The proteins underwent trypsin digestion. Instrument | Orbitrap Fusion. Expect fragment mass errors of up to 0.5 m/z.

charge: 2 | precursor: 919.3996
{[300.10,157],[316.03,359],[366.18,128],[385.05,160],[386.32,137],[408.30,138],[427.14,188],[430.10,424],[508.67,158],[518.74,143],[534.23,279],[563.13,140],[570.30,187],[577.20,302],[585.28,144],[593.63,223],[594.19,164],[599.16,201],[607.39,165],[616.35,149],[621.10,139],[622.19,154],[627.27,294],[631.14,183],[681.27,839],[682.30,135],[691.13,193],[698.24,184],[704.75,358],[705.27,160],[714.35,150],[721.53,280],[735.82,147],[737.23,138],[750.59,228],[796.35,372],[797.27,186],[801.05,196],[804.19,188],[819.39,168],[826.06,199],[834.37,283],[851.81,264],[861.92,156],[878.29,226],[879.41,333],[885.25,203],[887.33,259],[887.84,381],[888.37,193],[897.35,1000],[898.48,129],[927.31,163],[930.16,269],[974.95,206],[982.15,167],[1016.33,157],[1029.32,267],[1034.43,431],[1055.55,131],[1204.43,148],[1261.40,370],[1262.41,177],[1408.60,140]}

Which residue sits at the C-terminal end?
Arginine, written R.

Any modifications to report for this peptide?
Yes. Reportable: cyclisation to pyroglutamate on the N-terminus and oxidation on M3.

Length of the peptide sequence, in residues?
17 residues in total.

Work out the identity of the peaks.
534.23 y5 | 681.27 y6 +F | 796.35 y7 +D | 897.35 y8 +T | 1034.43 y9 +H | 1204.43 y11 +GL | 1261.40 y12 +G | 1408.60 y13 +F | 704.75 y13 2+ | 316.03 b3 +[-17.0265]-QGM[+15.9949] | 430.10 b4 +N | 577.20 b5 +F | 691.13 b7 +GG | 804.19 b8 +L | 682.30 y6 M+1 | 797.27 y7 M+1 | 898.48 y8 M+1 | 1262.41 y12 M+1

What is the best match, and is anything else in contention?
[-17.0265]-QGM[+15.9949]NFGGLHTDFGNSTR
Estimated probability: 99%
Also possible: none

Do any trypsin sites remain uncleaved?
Zero.

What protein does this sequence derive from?
DegT/DnrJ/EryC1/StrS aminotransferase (Tery_4955, Q10V55), residues 225 to 241.

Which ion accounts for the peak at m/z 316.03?
mz=316.03; ion=b3; description=the first 3 residues (QGM), charge 1+